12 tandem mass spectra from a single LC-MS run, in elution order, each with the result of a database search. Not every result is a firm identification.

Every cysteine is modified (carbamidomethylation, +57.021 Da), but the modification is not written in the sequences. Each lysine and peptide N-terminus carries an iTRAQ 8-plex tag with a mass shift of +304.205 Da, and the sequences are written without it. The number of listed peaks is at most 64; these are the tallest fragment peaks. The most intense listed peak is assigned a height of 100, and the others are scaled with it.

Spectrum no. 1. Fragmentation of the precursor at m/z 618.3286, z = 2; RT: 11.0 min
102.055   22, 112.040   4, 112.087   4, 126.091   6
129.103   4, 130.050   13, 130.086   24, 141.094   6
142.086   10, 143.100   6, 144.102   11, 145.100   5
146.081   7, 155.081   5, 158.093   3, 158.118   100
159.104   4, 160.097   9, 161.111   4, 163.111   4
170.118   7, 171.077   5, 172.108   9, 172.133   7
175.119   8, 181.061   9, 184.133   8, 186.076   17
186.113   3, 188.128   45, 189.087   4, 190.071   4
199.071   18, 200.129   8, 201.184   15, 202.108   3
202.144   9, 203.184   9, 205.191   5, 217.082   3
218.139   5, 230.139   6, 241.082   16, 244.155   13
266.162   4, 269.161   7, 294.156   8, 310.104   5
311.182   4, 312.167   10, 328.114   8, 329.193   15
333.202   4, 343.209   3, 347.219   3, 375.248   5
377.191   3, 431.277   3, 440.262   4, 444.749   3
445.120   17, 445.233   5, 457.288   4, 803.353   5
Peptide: no reliable match

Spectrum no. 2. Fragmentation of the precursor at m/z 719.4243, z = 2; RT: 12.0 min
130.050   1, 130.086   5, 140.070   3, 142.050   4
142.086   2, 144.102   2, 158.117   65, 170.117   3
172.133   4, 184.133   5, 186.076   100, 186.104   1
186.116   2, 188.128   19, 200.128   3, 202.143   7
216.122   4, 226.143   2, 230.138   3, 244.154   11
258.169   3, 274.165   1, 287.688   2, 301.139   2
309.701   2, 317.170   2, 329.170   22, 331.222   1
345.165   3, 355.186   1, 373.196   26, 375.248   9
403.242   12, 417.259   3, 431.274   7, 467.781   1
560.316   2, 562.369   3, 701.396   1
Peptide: ELGSGLFGVVR (60%) or other (40%)
Labelled peaks: 560.316 y5-NH3

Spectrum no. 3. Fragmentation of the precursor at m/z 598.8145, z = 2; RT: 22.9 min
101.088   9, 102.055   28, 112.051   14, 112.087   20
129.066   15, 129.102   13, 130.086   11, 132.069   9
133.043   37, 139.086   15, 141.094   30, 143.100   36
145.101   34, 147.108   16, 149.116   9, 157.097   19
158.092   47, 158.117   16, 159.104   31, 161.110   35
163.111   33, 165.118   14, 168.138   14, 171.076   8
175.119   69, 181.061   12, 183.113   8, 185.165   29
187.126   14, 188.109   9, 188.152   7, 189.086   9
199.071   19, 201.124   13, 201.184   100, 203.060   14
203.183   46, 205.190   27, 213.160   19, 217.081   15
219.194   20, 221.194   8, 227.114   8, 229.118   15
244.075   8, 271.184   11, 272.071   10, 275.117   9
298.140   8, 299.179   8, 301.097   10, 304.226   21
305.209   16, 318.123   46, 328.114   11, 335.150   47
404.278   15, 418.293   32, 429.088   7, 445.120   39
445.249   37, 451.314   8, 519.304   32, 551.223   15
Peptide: LVESECR (85%) or other (15%)
Formula: C42[13C]7H85N14[15N]O17S; Cleavages seen: 4 of 6; Order not fixed by the main ion series: V2-E3, S4-E5
Labelled peaks: 102.055 imm. E, 112.087 imm. R-NH3, 133.043 imm. C(cam), 158.092 y1-NH3, 175.119 y1, 305.209 intact tag, 318.123 y2-NH3, 335.150 y2, 418.293 b1, 551.223 y4

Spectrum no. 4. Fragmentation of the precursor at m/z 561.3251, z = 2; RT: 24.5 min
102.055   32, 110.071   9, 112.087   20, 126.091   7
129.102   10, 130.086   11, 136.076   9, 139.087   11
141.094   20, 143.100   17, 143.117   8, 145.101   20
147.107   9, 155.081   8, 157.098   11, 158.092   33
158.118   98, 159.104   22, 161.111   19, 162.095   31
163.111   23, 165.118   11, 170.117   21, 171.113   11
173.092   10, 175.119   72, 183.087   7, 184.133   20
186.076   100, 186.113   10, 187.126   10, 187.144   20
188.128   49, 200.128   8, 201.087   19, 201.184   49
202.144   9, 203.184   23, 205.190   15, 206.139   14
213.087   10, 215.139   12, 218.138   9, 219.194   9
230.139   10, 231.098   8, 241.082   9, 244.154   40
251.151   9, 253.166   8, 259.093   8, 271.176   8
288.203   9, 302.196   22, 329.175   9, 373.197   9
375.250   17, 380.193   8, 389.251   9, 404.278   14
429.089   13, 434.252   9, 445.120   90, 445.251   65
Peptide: VAEETIR (85%) or other (15%)
Formula: C41[13C]7H84N13[15N]O16; Cleavages seen: 4 of 6; Order not fixed by the main ion series: A2-E4
Labelled peaks: 102.055 imm. E, 112.087 imm. R-NH3, 158.092 y1-NH3, 175.119 y1, 271.176 y2-NH3, 288.203 y2, 389.251 y3, 404.278 b1

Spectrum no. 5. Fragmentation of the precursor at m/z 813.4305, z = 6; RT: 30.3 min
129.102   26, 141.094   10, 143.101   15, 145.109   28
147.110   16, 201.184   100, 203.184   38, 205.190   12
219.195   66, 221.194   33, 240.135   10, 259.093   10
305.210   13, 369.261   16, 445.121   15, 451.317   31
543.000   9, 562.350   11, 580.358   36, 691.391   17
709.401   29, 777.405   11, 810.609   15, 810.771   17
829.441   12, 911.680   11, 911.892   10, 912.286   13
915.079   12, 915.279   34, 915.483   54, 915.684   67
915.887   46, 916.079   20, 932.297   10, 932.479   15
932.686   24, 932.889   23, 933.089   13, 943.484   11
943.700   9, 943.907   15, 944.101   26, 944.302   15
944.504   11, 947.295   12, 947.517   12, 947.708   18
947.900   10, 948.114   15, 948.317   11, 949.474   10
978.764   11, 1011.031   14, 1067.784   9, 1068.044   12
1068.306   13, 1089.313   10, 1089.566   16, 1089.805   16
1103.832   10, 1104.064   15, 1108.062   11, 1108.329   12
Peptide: unidentified

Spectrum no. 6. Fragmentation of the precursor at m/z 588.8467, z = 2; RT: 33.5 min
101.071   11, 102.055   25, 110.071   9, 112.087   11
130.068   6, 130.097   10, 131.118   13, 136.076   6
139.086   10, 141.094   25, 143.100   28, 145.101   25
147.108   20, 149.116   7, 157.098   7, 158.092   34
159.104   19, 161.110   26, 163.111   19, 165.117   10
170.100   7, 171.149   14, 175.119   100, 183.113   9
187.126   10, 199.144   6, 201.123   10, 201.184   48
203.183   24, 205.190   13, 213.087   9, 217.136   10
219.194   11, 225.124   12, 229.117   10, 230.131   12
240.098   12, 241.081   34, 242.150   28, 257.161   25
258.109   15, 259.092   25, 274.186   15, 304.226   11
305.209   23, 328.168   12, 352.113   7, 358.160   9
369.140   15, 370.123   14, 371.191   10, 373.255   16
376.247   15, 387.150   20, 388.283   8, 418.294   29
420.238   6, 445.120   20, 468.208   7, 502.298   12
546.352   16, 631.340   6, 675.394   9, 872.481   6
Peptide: LQEEVVR (90%)
Formula: C44[13C]7H89N14[15N]O16; Cleavages seen: 6 of 6; Order not fixed by the main ion series: none
Labelled peaks: 101.071 imm. Q, 102.055 imm. E, 112.087 imm. R-NH3, 158.092 y1-NH3, 175.119 y1, 257.161 y2-NH3, 274.186 y2, 305.209 intact tag, 358.160 EEV internal, 369.140 QEE-H2O internal, 373.255 y3, 387.150 QEE internal, 418.294 b1, 502.298 y4, 546.352 b2, 631.340 y5, 675.394 b3

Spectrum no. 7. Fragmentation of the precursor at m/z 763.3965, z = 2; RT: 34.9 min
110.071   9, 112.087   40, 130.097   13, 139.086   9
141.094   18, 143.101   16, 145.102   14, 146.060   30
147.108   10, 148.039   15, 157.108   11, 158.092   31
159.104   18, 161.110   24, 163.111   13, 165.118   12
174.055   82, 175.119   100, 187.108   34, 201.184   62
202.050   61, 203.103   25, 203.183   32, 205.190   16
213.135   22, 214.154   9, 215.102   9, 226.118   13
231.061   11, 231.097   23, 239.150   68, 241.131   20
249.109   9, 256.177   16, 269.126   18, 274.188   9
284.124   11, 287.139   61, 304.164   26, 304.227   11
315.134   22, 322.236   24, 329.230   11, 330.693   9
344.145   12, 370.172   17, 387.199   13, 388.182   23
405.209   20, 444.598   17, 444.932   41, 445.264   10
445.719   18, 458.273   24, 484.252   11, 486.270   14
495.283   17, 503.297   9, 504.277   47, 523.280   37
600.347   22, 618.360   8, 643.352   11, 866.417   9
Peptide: unassigned

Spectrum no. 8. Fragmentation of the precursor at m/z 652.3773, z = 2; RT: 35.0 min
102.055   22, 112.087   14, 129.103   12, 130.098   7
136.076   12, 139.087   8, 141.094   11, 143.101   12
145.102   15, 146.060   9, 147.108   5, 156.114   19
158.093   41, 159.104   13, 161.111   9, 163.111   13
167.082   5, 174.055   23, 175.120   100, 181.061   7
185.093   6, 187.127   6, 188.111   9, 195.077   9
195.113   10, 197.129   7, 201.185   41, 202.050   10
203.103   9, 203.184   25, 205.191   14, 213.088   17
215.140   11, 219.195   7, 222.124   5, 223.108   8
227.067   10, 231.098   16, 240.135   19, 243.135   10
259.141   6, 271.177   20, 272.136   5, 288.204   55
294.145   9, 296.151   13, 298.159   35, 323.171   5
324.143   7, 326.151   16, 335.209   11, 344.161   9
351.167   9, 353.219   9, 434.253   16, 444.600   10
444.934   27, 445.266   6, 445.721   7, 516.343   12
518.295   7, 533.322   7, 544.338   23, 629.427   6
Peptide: none found

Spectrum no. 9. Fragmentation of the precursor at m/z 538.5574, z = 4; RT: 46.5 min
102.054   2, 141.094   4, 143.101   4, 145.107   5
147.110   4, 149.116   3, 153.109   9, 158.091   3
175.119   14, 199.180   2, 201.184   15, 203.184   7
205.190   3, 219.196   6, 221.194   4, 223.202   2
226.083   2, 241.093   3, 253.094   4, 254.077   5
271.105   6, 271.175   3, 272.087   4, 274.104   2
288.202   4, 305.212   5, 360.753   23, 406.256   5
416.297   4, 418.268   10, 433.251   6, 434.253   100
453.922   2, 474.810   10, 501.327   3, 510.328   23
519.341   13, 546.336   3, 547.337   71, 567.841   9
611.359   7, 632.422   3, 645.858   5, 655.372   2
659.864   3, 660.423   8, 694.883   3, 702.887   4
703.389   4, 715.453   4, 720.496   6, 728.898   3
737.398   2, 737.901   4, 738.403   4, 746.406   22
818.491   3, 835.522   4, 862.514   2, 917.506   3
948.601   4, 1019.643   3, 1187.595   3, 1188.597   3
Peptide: LELTELEAIREDFLR (50%) or other (50%)
Labelled peaks: 102.054 imm. E, 158.091 y1-NH3, 175.119 y1, 271.175 y2-NH3, 288.202 y2, 305.212 intact tag, 519.341 a2, 547.337 b2, 632.422 a3, 660.423 b3, 737.398 y12-H2O^2, 737.901 y12-H2O^2+i, 738.403 y12-H2O^2+2i

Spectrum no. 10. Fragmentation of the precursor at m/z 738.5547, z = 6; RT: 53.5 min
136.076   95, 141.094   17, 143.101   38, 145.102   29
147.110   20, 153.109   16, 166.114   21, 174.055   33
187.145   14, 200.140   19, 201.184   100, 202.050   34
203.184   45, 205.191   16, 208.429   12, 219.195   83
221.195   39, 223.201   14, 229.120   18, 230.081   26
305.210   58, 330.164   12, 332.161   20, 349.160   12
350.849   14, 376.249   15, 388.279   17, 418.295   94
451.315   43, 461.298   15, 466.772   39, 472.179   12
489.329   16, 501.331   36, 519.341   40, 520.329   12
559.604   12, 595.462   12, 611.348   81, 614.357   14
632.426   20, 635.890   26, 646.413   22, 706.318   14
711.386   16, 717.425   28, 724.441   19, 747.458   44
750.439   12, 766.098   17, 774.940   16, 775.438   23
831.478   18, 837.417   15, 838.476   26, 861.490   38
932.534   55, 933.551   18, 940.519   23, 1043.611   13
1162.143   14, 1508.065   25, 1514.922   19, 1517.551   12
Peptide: unidentified

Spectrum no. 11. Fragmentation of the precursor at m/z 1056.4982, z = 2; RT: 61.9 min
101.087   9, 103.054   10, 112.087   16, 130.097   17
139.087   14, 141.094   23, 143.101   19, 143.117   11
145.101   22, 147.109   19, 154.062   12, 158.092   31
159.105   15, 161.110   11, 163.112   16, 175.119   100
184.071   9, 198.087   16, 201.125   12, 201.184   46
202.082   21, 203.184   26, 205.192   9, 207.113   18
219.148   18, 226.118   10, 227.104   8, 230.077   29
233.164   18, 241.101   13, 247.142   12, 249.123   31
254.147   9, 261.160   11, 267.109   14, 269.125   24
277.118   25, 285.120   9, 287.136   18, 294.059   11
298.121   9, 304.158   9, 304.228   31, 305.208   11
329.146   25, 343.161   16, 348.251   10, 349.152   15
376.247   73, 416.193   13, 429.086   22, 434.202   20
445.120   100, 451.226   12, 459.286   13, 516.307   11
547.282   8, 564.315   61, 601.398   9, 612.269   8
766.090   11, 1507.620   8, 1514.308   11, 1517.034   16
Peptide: unidentified

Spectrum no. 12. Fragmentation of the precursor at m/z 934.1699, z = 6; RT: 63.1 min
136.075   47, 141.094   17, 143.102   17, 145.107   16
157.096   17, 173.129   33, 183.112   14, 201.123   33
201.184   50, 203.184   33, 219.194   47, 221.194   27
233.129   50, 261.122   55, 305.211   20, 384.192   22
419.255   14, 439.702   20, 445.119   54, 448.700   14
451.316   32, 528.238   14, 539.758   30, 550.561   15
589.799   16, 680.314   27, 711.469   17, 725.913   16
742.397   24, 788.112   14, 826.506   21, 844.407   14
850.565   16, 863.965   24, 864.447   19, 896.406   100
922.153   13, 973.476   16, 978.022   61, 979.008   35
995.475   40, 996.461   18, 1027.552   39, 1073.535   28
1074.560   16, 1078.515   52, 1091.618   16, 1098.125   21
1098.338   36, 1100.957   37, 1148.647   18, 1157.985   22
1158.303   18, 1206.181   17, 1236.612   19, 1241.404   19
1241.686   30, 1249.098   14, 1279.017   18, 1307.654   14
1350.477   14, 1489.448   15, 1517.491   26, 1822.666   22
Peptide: unassigned

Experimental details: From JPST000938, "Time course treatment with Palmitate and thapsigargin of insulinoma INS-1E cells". Sample from Rattus rattus. Experimental condition: material: INS-1E insulinoma cells; strain: INS-1E. Peptides were generated by digestion with trypsin. Spectra from LTQ Orbitrap Velos, fragmentation method HCD.